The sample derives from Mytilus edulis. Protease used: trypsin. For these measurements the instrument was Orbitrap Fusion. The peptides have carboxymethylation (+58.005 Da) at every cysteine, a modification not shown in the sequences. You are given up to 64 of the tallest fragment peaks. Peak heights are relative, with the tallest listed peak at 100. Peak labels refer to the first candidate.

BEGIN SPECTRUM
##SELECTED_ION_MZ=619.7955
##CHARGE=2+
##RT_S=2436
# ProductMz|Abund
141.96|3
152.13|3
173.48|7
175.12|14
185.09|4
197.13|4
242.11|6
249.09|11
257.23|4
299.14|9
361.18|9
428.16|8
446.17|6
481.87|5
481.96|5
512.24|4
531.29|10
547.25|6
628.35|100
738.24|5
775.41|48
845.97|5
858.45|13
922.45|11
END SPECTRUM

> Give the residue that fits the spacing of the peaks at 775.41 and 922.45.
Difference 147.04, in line with methionine (M) with oxidation (residue mass 147.04).

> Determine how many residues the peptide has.
Residues: 12.

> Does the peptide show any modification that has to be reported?
Yes. To report: oxidation on M5.

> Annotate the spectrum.
175.12 [y1 +R]; 361.18 [y3 +AD]; 531.29 [y5 +GI]; 628.35 [y6 +P]; 775.41 [y7 +F]; 922.45 [y8 +M[Oxidation]]; 858.45 [y8-CH4SO]; 299.14 [b4-H2O]; 446.17 [b5-H2O]; 547.25 [b6-CH4SO]; 249.09 [TM[Oxidation] internal]

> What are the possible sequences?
{"GGTTM[Oxidation]FPGIADR": 0.99}